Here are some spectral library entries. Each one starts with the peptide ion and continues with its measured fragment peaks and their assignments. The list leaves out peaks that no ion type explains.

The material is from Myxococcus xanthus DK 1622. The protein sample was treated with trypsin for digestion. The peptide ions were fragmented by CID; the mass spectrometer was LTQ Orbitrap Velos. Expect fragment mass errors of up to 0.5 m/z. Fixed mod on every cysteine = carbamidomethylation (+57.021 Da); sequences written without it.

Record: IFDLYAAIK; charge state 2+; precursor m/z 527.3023
233.1:25 <a2>
261.2:23 <b2>
331.4:5 <y3>
376.2:11 <b3>
402.3:8 <y4>
489.3:9 <b4>
518.5:17 <precursor-H2O(2+)>
565.4:16 <y5>
566.4:7 <y5 isotope>
678.5:13 <y6>
793.5:100 <y7>
794.5:16 <b7>
940.6:13 <y8>
Assignment confidence: confident, 99%